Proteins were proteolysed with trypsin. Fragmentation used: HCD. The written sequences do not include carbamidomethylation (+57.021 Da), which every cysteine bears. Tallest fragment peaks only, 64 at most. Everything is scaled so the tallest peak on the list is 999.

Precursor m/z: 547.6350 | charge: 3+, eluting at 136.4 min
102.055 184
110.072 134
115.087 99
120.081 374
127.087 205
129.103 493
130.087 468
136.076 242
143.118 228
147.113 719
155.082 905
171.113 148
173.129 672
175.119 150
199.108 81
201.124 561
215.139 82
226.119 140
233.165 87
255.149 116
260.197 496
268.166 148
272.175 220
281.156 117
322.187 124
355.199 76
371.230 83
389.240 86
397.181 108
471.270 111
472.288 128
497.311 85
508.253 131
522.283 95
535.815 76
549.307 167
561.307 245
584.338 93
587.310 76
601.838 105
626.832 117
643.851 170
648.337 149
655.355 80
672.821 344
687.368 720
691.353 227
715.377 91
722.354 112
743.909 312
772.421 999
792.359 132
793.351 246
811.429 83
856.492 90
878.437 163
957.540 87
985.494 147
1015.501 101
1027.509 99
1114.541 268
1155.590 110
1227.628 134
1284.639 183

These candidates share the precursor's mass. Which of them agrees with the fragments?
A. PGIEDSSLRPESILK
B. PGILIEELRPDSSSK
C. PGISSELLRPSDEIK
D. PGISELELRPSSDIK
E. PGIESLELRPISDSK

C fits best. Matched b and y fragment ions: 8 for A, 6 for B, 14 for C, 10 for D and 6 for E.

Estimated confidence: firm, 99%
Ions assigned: 772.421: y14 2+, 155.082: b2, 687.368: y12 2+, 147.113: y1, 173.129: int(IS-CO), 201.124: int(IS), 260.197: y2, 129.103: y1-H2O, 130.087: y1-NH3, 743.909: y13 2+, 143.118: int(GI-CO), 691.353: b13 2+, 127.087: a2, 102.055: imm(E), 643.851: y11 2+, 268.166: b3, 171.113: int(GI), 626.832: b12 2+, 957.540: y8, 389.240: y3, 371.230: y3-H2O, 355.199: b4, 535.815: y9 2+